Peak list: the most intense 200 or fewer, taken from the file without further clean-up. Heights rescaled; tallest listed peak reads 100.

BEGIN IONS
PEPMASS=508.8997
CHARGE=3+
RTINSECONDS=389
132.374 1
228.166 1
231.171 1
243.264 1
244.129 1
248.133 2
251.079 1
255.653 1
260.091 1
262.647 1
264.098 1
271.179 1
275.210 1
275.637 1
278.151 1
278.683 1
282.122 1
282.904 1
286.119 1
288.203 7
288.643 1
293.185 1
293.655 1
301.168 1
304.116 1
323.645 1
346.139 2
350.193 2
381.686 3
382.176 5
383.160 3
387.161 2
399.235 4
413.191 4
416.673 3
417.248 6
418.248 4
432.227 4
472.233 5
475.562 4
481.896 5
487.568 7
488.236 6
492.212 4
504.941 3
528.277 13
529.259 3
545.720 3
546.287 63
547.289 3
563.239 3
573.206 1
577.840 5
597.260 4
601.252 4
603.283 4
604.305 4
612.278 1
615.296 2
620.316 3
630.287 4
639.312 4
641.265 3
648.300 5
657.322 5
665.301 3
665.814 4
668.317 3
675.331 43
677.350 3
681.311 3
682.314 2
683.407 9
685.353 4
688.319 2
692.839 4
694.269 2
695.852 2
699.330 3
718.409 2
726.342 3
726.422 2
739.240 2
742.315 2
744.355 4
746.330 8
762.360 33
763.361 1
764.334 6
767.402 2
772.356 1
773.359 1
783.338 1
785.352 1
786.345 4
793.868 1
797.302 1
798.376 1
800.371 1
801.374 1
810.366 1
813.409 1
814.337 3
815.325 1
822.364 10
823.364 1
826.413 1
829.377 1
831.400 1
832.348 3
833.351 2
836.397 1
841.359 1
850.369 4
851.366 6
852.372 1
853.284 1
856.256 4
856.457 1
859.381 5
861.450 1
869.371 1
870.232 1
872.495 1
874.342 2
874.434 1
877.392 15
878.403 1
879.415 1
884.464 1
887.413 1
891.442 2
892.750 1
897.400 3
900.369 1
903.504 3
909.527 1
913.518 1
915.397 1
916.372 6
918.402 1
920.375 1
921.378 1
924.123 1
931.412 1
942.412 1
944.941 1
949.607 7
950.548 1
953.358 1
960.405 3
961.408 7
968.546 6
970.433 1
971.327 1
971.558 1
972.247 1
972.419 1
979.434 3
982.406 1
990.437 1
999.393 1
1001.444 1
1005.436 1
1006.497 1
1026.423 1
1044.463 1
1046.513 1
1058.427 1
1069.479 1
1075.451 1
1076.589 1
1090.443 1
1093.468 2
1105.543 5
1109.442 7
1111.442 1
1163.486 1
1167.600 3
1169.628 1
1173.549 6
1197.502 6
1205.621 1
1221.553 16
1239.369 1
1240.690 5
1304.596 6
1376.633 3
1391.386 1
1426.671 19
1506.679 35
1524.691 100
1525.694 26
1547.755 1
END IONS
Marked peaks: 271.179 y2-NH3, 286.119 b2-H2O, 288.203 y2, 304.116 internal TDS, 381.686 y6++, 399.235 y3-H2O, 416.673 b7-H2O++, 417.248 y3, 418.248 y3 isotope, 432.227 b3, 487.568 prec-CH4SO+++, 492.212 internal M[Oxidation]KDT, 528.277 y4-H2O, 529.259 y4-NH3, 545.720 b9-H2O++, 546.287 y4, 547.289 y4 isotope, 630.287 b5-H2O, 648.300 b5, 657.322 y5-H2O, 675.331 y5, 699.330 b6-CH4SO, 744.355 y6-H2O, 762.360 y6, 763.361 y6 isotope, 822.364 a7, 823.364 a7 isotope, 832.348 b7-H2O, 833.351 b7-H2O isotope, 850.369 b7, 859.381 y7-H2O, 877.392 y7, 878.403 y7 isotope, 961.408 b8-H2O, 1075.451 y9-H2O, 1090.443 b9-H2O, 1093.468 y9, 1221.553 y10, 1304.596 y11-CH4SO, 1524.691 prec, 1525.694 prec isotope
First choice: K[Formyl]M[Oxidation]KDTDSEEEIR
Conf.: 0.55
Other candidates: [Formyl]-KM[Oxidation]KDTDSEEEIR (confidence 0.25); KM[Oxidation]K[Formyl]DTDSEEEIR (confidence 0.05)
Measured neutral mass: 1523.677 Da

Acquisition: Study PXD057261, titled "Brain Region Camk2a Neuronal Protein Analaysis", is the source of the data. This one is from Mus musculus. The sample: extract: BONCAT-labelled protein enrichment (DBCO beads). Proteins were proteolysed with trypsin. Recorded on timsTOF Pro.